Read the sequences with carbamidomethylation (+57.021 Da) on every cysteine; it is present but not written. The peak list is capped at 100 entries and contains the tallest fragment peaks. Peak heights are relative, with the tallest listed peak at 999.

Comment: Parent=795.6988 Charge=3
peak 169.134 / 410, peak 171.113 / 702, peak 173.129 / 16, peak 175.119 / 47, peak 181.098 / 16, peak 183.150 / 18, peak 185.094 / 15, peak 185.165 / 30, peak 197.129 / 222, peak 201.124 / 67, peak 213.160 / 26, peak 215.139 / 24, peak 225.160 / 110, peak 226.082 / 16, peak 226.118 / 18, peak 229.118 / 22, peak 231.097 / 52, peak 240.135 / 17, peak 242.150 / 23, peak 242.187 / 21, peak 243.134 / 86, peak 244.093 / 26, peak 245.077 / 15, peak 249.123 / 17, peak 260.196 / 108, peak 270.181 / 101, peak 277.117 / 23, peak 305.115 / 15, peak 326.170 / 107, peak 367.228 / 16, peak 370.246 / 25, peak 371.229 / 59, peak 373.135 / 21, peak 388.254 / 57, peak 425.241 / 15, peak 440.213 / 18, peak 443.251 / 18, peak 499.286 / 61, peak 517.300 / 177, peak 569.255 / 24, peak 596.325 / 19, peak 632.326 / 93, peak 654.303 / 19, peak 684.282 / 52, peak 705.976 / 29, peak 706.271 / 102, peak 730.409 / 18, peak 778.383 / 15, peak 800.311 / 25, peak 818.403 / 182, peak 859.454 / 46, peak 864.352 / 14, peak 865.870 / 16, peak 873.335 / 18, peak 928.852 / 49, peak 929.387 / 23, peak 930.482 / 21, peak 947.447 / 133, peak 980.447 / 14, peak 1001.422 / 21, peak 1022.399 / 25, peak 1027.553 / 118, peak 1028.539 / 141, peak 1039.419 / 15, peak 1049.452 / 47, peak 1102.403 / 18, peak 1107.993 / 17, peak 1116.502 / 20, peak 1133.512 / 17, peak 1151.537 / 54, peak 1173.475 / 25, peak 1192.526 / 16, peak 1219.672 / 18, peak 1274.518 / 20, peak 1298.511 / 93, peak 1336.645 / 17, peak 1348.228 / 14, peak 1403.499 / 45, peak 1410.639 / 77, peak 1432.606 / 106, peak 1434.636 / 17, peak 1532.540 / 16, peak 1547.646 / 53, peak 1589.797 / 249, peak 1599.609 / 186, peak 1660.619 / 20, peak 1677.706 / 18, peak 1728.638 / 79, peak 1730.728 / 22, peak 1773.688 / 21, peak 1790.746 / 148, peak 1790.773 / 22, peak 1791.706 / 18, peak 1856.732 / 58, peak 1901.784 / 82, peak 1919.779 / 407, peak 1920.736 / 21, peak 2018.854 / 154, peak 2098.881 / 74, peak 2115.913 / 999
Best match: VAVPVENEDGTTGFEWDEQLK with a sodium ion in place of a proton (+21.982 Da) (unlocalised)
Probability: 0.90
From protein: Acetyltransferase component of pyruvate dehydrogenase complex (BJF96_g5500, A0A366Q4P0) | Protein positions: 404-424 | Measured neutral mass: 2384.075 Da
Ions assigned:
internal VP-CO: 169.134
b2: 171.113
internal VP: 197.129
internal VE-CO: 201.124
internal EN-H2O: 226.082
internal VE: 229.118
internal QL: 242.150
a3: 242.187
internal EN: 244.093
internal DE: 245.077
internal FE-CO: 249.123
y2: 260.196
b3: 270.181
internal FE: 277.117
internal PVE: 326.170
b4: 367.228
y3-H2O: 370.246
y3-NH3: 371.229
internal ENE: 373.135
y3: 388.254
internal VPVE: 425.241
internal PVEN: 440.213
y4-H2O: 499.286
y4: 517.300
internal PVENE: 569.255
y5: 632.326
y18 3+: 705.976
y6: 818.403
y7: 947.447
y17-NH3 2+: 1001.422
y18-H2O 2+: 1049.452
y19 2+: 1107.993
b11: 1133.512
y9: 1151.537
y12: 1410.639
y13: 1547.646
y15: 1790.746
y16-H2O: 1901.784
y16: 1919.779
y17: 2018.854
y18-NH3: 2098.881
y18: 2115.913

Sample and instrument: Derived from Verticillium dahliae JR2. The sample: strain: JR2; material: mycelium; medium: potato dextrose medium; time: 72 h growth; extract: GFP-Trap affinity pull-down. Enzymatic digestion was performed using trypsin. Instrument for these spectra: Q Exactive HF. The peak lists were processed by MaxQuant, which moves fragments of known charge to their 1+ m/z.